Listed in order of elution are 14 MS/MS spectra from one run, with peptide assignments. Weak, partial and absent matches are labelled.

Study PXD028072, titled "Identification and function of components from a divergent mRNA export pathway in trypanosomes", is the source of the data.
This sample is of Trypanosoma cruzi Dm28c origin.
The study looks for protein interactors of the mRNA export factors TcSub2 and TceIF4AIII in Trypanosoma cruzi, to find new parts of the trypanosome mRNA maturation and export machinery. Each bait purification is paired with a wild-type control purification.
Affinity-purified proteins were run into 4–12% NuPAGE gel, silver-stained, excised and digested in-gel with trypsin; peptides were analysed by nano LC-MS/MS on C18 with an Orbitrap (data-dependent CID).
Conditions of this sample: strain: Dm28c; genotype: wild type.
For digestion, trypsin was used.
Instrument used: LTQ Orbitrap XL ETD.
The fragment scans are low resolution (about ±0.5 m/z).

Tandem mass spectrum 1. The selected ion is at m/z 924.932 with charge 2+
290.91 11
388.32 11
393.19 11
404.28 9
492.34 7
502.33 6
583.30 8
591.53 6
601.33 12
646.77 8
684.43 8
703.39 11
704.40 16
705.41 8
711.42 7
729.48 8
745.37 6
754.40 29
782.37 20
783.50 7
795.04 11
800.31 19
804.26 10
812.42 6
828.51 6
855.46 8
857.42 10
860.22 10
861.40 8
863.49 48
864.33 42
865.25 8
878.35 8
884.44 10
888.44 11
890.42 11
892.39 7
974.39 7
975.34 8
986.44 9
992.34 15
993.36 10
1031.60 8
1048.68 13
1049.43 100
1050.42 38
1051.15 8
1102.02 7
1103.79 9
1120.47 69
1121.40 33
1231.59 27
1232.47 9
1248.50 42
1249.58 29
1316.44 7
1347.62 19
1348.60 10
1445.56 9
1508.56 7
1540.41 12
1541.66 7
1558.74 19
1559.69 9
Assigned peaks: y3+ 290.91, y4+ 404.28, y7+ 703.39, y8+ 863.49, y9+ 992.34, y10+ 1049.43, y11+ 1120.47, y12+ 1248.50, y13+ 1347.62, y14++ 754.40, b4+ 502.33, b5+ 601.33, b6+ 729.48, b7+ 800.31, b8+ 857.42, b9+ 986.44, b13+ 1445.56, b14+ 1558.74, y9-H2O+ 974.39, y9-NH3+ 975.34, y12-NH3+ 1231.59, y14-H2O++ 745.37, y15-H2O++ 795.04, b5-H2O+ 583.30, b6-H2O+ 711.42, b7-H2O+ 782.37, b14-NH3+ 1541.66, y9+ 13C 993.36, y10+ 13C 1050.42, y11+ 13C 1121.40, y12-NH3+ 13C 1232.47, y12+ 13C 1249.58, y13+ 13C 1348.60, b14+ 13C 1559.69
Top candidate: EIVC[Carbamidomethyl]VQAGQ[Deamidated]C[Carbamidomethyl]GNQIGSK
Assignment confidence: 0.55
Runners-up: EIVC[Carbamidomethyl]VQAGQC[Carbamidomethyl]GN[Deamidated]QIGSK - 0.25; EIVC[Carbamidomethyl]VQAGQC[Carbamidomethyl]GNQ[Deamidated]IGSK - 0.20
Positional isomers that this scan does not fully resolve.

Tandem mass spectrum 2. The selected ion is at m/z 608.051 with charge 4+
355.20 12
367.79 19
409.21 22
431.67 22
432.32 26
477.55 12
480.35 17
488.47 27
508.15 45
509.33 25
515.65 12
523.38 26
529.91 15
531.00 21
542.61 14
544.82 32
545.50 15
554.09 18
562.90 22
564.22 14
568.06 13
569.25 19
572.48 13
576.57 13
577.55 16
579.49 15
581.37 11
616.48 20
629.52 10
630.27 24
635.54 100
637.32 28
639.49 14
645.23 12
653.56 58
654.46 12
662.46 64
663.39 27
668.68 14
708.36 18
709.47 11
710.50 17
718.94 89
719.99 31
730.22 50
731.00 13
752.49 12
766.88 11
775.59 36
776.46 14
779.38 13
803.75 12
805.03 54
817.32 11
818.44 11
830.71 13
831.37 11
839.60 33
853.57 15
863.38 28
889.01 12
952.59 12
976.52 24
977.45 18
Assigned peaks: y3+ 409.21, y4+ 523.38, y5+ 637.32, y6+ 708.36, y7+ 779.38, y10++ 576.57, y12++ 662.46, y13++ 718.94, y14++ 775.59, y15++ 839.60, y17++ 952.59, y17+++ 635.54, y19+++ 730.22, b7-NH3+ 863.38, b8-NH3+ 976.52, b6+ or b20+++ 752.49, b8-NH3+ 13C 977.45
Top candidate: QLFHPEQLIS[Formyl]GKEDAANNYAR
Assignment confidence: 0.85
Runners-up: other - 0.15
Bond coverage: 12 of 20

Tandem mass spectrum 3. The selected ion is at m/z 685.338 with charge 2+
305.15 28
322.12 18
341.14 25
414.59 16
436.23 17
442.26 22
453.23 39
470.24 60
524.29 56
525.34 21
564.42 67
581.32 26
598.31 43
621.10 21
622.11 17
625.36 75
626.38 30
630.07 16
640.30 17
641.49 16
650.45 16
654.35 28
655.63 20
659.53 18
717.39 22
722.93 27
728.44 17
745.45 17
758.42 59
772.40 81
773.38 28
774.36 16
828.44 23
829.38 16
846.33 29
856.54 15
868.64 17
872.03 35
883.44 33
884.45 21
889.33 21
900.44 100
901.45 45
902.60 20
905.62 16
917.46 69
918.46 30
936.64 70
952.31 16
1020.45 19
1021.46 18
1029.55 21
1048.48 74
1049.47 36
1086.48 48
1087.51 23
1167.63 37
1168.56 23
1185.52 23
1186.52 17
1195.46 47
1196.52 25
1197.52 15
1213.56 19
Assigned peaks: y2+ 322.12, y3+ 453.23, y4+ 524.29, y5+ 625.36, y6+ 772.40, y7+ 900.44, y8+ 1029.55, y9+ 1086.48, y10+ 1185.52, b3+ 341.14, b4+ 470.24, b5+ 598.31, b6+ 745.45, b7+ 846.33, b8+ 917.46, b9+ 1048.48, b10+ 1195.46, y2-NH3+ 305.15, y3-NH3+ 436.23, b5-NH3+ 581.32, b7-H2O+ 828.44, a4+ 442.26, a6+ 717.39, y4+ 13C 525.34, y5+ 13C 626.38, y6+ 13C 773.38, y7+ 13C 901.45, b8+ 13C 918.46, b9+ 13C 1049.47, y9+ 13C 1087.51, y10+ 13C 1186.52, b10+ 13C 1196.52
Top candidate: [Formyl]-RVGEQFTAMFR
Assignment confidence: 0.90
Bond coverage: 10 of 10

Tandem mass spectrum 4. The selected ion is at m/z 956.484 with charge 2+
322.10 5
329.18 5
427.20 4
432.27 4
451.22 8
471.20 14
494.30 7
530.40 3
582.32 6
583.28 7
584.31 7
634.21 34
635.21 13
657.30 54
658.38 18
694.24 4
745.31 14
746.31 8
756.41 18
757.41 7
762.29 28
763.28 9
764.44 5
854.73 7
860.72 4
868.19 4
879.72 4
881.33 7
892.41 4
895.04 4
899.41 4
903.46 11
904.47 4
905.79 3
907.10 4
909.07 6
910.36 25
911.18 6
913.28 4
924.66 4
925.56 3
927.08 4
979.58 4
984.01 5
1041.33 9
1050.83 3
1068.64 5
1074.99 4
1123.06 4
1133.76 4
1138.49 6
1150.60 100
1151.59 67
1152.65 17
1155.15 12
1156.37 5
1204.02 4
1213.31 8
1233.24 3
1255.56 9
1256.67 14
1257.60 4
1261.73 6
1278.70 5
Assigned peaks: y7+ 657.30, y8+ 756.41, y12+ 1150.60, y13+ 1278.70, b4+ 471.20, b5+ 634.21, b6+ 762.29, b11+ 1255.56, y13-NH3+ 1261.73, b6-NH3+ 745.31, b10-H2O+ 1138.49, a3+ 329.18, b5+ 13C 635.21, y7+ 13C 658.38, b6-NH3+ 13C 746.31, y8+ 13C 757.41, b6+ 13C 763.28, y12+ 13C 1151.59
Top candidate: [Delta:H(2)C(2)]-C[Carbamidomethyl]GINYQPPTVVPGGDLAK
Assignment confidence: 0.40
Runners-up: other - 0.60

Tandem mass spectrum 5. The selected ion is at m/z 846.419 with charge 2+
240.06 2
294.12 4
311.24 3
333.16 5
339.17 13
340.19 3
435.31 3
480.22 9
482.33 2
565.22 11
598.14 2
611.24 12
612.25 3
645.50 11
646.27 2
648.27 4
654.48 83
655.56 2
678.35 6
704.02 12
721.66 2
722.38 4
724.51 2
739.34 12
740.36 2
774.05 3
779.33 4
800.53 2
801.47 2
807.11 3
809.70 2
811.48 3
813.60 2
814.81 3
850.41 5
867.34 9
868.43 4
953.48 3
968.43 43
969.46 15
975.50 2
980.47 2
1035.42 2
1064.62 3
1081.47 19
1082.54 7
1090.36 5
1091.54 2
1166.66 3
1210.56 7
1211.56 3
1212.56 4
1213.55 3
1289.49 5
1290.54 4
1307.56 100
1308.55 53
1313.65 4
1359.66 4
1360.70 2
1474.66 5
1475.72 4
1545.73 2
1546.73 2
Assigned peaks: y3+ 333.16, y4+ 480.22, y6+ 739.34, y7+ 867.34, y8+ 968.43, y9+ 1081.47, y10+ 1210.56, y11+ 1307.56, y11++ 654.48, y12++ 704.02, b5+ 482.33, b9+ 953.48, b11+ 1212.56, b12+ 1359.66, b13+ 1474.66, b14+ 1545.73, y6-NH3+ 722.38, y7-NH3+ 850.41, y11-H2O++ 645.50, y5+ or b6+ 611.24, y6+ 13C 740.36, y7+ 13C 868.43, y8+ 13C 969.46, y9+ 13C 1082.54, y10+ 13C 1211.56, b11+ 13C 1213.55, y11+ 13C 1308.55, b12+ 13C 1360.70, b14+ 13C 1546.73
Top candidate: [Formyl]-GLSVPELTQQMFDAK
Assignment confidence: 0.80
Runners-up: GLS[Formyl]VPELTQQMFDAK - 0.10
Positional isomers that this scan does not fully resolve.

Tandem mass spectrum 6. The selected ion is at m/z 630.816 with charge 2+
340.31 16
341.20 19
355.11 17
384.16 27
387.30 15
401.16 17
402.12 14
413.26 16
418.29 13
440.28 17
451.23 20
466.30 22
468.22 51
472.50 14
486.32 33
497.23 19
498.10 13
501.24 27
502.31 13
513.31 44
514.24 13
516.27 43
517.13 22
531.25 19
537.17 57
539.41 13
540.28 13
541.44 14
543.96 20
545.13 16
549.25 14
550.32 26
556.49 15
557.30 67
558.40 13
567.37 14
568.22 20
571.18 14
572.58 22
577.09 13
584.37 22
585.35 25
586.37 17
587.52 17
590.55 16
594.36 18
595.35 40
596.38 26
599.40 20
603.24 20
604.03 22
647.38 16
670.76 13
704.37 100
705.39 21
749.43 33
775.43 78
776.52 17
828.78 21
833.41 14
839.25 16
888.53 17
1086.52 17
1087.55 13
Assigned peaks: y3+ 387.30, y4+ 516.27, y5+ 647.38, y6+ 704.37, y7+ 775.43, y8+ 888.53, b5+ 486.32, b6+ 557.30, b11+ 1086.52, b4-H2O+ 355.11, b5-H2O+ 468.22, b6+ 13C 558.40, y6+ 13C 705.39, y7+ 13C 776.52, b11+ 13C 1087.55
Top candidate: DAGT[Formyl]IAGMEVLR
Assignment confidence: 0.55
Runners-up: [Formyl]-DAGTIAGMEVLR - 0.25; other - 0.20
Positional isomers that this scan does not fully resolve.

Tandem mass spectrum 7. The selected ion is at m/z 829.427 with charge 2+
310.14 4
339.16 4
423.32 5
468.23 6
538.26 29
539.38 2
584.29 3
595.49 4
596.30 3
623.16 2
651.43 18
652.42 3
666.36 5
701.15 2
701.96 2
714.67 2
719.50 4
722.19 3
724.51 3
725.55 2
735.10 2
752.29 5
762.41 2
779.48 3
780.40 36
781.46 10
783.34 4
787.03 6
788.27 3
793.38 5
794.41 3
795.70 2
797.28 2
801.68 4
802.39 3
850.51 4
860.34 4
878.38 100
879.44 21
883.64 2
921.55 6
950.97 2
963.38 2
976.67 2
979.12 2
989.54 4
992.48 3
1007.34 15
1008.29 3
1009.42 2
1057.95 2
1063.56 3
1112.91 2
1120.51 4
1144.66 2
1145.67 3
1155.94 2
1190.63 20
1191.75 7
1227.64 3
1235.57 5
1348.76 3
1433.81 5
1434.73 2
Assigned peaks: y5+ 623.16, y8+ 878.38, y9+ 1007.34, y10+ 1120.51, y11+ 1235.57, y12+ 1348.76, b3+ 310.14, b4+ 423.32, b5+ 538.26, b6+ 651.43, b7+ 780.40, y8-H2O+ 860.34, b7-H2O+ 762.41, b5+ 13C 539.38, b6+ 13C 652.42, y8+ 13C 879.44, y9+ 13C 1008.29
Top candidate: [Delta:H(2)C(2)]-AVLIDLEPGTM[Oxidation]DSVR
Assignment confidence: 0.90
Bond coverage: 6 of 14

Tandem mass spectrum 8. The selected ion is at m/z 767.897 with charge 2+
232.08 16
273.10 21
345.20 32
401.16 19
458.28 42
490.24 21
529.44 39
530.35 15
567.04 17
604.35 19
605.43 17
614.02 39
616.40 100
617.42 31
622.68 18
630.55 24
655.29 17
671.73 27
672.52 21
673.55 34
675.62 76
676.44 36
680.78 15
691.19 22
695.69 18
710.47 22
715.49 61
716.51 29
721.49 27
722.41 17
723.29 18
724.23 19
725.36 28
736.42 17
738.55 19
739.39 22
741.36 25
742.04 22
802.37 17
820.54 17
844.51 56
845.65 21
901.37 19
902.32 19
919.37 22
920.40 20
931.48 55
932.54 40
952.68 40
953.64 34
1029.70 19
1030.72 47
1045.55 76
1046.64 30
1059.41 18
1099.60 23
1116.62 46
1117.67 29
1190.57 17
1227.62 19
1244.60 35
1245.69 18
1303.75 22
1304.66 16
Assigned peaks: y2+ 232.08, y3+ 345.20, y4+ 458.28, y5+ 529.44, y6+ 616.40, y7+ 715.49, y8+ 844.51, y9+ 931.48, y10+ 1045.55, y11+ 1116.62, y12+ 1244.60, y13++ 673.55, b4+ 490.24, b5+ 604.35, b6+ 691.19, b8+ 919.37, b11+ 1190.57, b12+ 1303.75, y11-NH3+ 1099.60, y12-NH3+ 1227.62, b2-H2O+ 273.10, b3-H2O+ 401.16, b7-H2O+ 802.37, b8-H2O+ 901.37, b10-H2O+ 1059.41, y5+ 13C 530.35, y6+ 13C 617.42, y7+ 13C 716.51, y8+ 13C 845.65, y9+ 13C 932.54, y10+ 13C 1046.64, y11+ 13C 1117.67, y12+ 13C 1245.69, b12+ 13C 1304.66
Top candidate: [Acetyl]-FTQANSEVSALLGR
Assignment confidence: 0.75
Runners-up: other - 0.25

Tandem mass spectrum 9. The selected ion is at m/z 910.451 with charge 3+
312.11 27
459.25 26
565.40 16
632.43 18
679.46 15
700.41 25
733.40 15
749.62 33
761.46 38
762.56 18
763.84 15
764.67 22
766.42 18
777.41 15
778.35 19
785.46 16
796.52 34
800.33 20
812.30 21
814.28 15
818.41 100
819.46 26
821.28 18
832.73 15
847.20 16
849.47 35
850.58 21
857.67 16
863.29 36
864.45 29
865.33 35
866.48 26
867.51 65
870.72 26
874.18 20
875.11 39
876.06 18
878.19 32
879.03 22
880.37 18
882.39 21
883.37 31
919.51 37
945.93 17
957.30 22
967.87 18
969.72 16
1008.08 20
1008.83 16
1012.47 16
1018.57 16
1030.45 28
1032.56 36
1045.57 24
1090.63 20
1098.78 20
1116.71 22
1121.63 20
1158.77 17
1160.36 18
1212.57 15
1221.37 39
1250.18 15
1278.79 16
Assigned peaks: y6+ 632.43, y7+ 761.46, y8+ 818.41, y9+ 919.51, y10+ 1032.56, y20++ 967.87, b8+ 796.52, b9+ 867.51, b16++ 764.67, b25++ 1221.37, b7-H2O+ 679.46, b18++ or b9-H2O+ 849.47, y7+ 13C 762.56, y8+ 13C 819.46
Top candidate: GINPDEAVAYGAAVQAAVLTGES[Formyl]EVGGR
Assignment confidence: 0.35
Runners-up: other - 0.65

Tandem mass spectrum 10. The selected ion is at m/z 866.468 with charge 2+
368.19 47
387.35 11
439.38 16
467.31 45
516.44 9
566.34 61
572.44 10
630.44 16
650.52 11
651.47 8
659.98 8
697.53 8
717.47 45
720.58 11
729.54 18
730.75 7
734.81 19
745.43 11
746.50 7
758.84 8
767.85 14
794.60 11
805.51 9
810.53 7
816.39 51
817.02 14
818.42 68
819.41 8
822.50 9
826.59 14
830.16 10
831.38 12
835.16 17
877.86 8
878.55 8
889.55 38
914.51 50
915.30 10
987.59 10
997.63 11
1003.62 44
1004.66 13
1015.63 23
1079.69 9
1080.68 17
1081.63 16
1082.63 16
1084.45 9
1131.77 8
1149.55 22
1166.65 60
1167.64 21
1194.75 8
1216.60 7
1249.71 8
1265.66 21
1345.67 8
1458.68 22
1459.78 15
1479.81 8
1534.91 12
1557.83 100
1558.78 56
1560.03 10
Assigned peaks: y3+ 387.35, y4+ 516.44, y5+ 630.44, y6+ 717.47, y7+ 818.42, y8+ 889.55, y9+ 1003.62, y10+ 1166.65, y11+ 1265.66, y13+ 1479.81, b3+ 368.19, b4+ 467.31, b5+ 566.34, b6+ 729.54, b8+ 914.51, b9+ 1015.63, b11+ 1216.60, b12+ 1345.67, b13+ 1458.68, b14+ 1557.83, y10-NH3+ 1149.55, b7-NH3+ 826.59, b9-H2O+ 997.63, b10-H2O+ 1084.45, a4+ 439.38, a9+ 987.59, y7+ 13C 819.41, y9+ 13C 1004.66, y10+ 13C 1167.64, b13+ 13C 1459.78, b14+ 13C 1558.78
Top candidate: [Delta:H(2)C(2)]-ILDVVYNATSNELVR
Assignment confidence: 0.90
Bond coverage: 13 of 14
Protein: 40S ribosomal protein S8 (TCDM_07254, V5BJK3)

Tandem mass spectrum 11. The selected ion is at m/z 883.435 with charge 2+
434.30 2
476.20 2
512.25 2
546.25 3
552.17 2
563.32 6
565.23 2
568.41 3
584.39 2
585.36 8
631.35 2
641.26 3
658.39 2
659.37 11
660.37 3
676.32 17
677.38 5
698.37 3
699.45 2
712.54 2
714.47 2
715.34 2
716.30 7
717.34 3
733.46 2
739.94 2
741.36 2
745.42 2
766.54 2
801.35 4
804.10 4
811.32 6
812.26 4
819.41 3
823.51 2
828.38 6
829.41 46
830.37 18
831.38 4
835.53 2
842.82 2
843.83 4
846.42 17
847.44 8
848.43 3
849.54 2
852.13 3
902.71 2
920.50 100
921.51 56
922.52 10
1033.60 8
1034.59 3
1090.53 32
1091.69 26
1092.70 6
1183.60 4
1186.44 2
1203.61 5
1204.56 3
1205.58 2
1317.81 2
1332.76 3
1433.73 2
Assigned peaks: y4+ 434.30, y7+ 823.51, y8+ 920.50, y9+ 1033.60, y12+ 1317.81, b7+ 733.46, b8+ 846.42, b12+ 1332.76, b13+ 1433.73, b7-H2O+ 715.34, b7-NH3+ 716.30, b8-H2O+ 828.38, b8-NH3+ 829.41, b6+ or y6+ 676.32, y10+ or b10+ 1090.53, b7-NH3+ 13C 717.34, b8-NH3+ 13C 830.37, b8+ 13C 847.44, y8+ 13C 921.51, y9+ 13C 1034.59
Top candidate: DFADNLGIPFLETS[Formyl]AK
Assignment confidence: 0.75
Runners-up: DFADNLGIPFLET[Formyl]SAK - 0.10; other - 0.15
Positional isomers that this scan does not fully resolve.

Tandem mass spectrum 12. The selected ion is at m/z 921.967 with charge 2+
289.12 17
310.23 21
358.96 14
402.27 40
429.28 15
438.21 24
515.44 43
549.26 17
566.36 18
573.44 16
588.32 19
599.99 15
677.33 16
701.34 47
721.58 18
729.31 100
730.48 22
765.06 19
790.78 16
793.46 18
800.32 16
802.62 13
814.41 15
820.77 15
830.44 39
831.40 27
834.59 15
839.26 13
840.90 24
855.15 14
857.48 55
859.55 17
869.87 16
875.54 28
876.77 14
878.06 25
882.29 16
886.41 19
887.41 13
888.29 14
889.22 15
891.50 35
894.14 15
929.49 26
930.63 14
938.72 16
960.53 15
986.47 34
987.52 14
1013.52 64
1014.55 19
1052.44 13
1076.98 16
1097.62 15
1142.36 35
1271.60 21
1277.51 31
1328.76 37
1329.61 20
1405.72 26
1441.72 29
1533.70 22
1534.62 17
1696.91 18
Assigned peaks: y2+ 310.23, y4+ 438.21, y5+ 566.36, y6+ 729.31, y7+ 857.48, y9+ 1013.52, y10+ 1142.36, y11+ 1271.60, y12+ 1328.76, y13+ 1441.72, y13++ 721.58, b2+ 289.12, b3+ 402.27, b4+ 515.44, b6+ 701.34, b7+ 830.44, b8+ 929.49, b9+ 986.47, b11+ 1277.51, b12+ 1405.72, b14+ 1533.70, b15+ 1696.91, y5-NH3+ 549.26, b10-NH3+ 1097.62, y6+ 13C 730.48, b8+ 13C 930.63, b9+ 13C 987.52, y9+ 13C 1014.55, y12+ 13C 1329.61, b14+ 13C 1534.62
Top candidate: [Acetyl]-VFILGEEVGQYQGAYK
Assignment confidence: 0.90
Bond coverage: 13 of 15
Protein: Pyruvate dehydrogenase E1 component subunit beta (TCDM_03948, V5DIT8)

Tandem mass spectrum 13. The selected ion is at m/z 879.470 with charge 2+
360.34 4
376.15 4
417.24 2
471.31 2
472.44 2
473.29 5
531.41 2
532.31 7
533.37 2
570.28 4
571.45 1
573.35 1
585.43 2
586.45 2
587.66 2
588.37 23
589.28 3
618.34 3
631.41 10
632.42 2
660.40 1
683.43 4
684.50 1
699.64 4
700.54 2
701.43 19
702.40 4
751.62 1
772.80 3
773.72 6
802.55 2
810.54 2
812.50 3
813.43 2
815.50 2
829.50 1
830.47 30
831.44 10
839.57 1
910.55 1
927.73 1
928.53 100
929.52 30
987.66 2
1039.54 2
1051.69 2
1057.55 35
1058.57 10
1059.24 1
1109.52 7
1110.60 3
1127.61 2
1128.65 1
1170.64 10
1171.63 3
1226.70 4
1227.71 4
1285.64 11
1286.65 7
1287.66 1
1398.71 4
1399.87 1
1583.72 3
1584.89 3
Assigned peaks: y3+ 417.24, y4+ 532.31, y5+ 631.41, y7+ 831.44, y8+ 928.53, y9+ 1057.55, y10+ 1170.64, y11+ 1285.64, y12+ 1398.71, b3+ 360.34, b4+ 473.29, b5+ 588.37, b6+ 701.43, b7+ 830.47, b10+ 1127.61, b11+ 1226.70, b14+ 1583.72, b5-H2O+ 570.28, b6-H2O+ 683.43, b7-H2O+ 812.50, b10-H2O+ 1109.52, a7+ 802.55, y4+ 13C 533.37, b5-H2O+ 13C 571.45, b5+ 13C 589.28, y5+ 13C 632.42, b6-H2O+ 13C 684.50, b6+ 13C 702.40, y8+ 13C 929.52, y9+ 13C 1058.57, b10-H2O+ 13C 1110.60, b10+ 13C 1128.65, y10+ 13C 1171.63, y11+ 13C 1286.65, y12+ 13C 1399.87
Top candidate: [Acetyl]-AVFLDLEPTVVDEIR
Assignment confidence: 0.80
Runners-up: other - 0.20

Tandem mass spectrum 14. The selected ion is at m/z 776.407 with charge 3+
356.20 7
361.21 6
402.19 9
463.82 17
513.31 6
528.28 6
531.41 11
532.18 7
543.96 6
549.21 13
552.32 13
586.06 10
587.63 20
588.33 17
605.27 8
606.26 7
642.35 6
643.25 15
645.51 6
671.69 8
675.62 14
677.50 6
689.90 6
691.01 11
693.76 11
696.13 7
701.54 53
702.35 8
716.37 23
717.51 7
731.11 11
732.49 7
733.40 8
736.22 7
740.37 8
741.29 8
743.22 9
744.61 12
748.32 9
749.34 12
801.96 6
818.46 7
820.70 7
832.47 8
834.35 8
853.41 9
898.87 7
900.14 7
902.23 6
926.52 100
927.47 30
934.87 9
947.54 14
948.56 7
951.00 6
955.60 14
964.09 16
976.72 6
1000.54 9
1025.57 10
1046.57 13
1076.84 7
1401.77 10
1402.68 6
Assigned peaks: y2+ 361.21, y4+ 531.41, y5+ 588.33, y7+ 716.37, y9+ 926.52, y9++ 463.82, y10+ 1025.57, y14++ 691.01, b3+ 402.19, b4+ 549.21, b8+ 834.35, b9+ 947.54, b10+ 1046.57, b11++ 552.32, b14+ 1401.77, b14++ 701.54, b19++ 898.87, b20++ 955.60, y6-NH3+ 642.35, a7+ 749.34, y7+ 13C 717.51, y9+ 13C 927.47, b9+ 13C 948.56, b14+ 13C 1402.68
Top candidate: [Delta:H(2)C(2)]-NNFFGGNGIVGAQVPIGAGLGWR
Assignment confidence: 0.85
Runners-up: other - 0.15
Bond coverage: 13 of 22
Protein: Pyruvate dehydrogenase E1 component subunit alpha (TCDM_05264, V5AZ52)